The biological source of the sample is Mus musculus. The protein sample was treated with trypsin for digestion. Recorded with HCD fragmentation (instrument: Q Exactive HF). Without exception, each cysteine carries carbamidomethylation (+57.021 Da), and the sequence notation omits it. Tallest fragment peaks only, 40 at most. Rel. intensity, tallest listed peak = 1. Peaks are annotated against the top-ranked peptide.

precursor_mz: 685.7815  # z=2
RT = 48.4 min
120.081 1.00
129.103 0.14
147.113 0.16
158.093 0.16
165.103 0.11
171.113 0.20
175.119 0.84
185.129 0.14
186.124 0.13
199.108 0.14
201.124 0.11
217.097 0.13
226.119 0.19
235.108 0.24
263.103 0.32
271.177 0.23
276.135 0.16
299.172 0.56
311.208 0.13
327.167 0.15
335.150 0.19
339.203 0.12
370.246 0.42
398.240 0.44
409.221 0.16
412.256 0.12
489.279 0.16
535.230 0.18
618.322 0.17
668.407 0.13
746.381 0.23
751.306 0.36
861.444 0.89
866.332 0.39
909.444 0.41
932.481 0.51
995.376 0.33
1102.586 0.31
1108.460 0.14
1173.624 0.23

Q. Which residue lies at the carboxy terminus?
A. Arginine, symbol R.

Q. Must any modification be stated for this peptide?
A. Nope.

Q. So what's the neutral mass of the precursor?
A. 1369.548 Da, obtained as 2 × (m/z − 1.00728).

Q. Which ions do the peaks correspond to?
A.
120.081 → imm. F
175.119 → y1
866.332 → y7
751.306 → y6
995.376 → y8
263.103 → b2
235.108 → a2
335.150 → y2
535.230 → y4
158.093 → y1-NH3
1108.460 → y9

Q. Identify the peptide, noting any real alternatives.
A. FDIEDSEAECR (99%)
Probably mixed in: TPAGLAPTNLSSSR (2+, m/z 686.37): b2 199.108, b4 327.167, y8 861.444, y9 932.481, y11 1102.586, y12 1173.624